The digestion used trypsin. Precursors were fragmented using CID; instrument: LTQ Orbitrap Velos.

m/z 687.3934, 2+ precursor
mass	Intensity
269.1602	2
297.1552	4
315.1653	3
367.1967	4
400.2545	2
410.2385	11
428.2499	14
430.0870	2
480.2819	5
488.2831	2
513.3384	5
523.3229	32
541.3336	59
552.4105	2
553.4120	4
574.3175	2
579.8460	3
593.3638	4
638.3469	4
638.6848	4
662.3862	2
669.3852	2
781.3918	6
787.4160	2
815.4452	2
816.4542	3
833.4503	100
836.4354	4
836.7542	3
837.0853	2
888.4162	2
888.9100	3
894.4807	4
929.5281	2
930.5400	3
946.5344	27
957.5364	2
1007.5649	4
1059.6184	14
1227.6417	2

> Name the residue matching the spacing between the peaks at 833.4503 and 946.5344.
The distance between the peaks is 113.0841, which fits the residue mass of leucine or isoleucine (L/I), 113.0841.

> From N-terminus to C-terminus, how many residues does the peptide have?
The peptide is 13 residues long.

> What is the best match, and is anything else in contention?
GGTVLIPTFALER
Chance of being right: 0.99
Runners-up: n/a

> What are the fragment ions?
  833.4503 y(7)
  541.3336 b(6)
  523.3229 b(6)-H2O
  946.5344 y(8)
  1059.6184 y(9)
  428.2499 b(5)
  410.2385 b(5)-H2O
  513.3384 a(6)
  297.1552 b(4)-H2O
  315.1653 b(4)
  579.8460 y(10)^2
  400.2545 a(5)
  815.4452 y(7)-H2O
  488.2831 y(4)
  957.5364 b(10)

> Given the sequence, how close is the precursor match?
Theoretical m/z 687.3930; mass error +0.6 ppm.

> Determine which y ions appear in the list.
y4, y7, y8, y9 and y10.

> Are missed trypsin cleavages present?
No site was missed.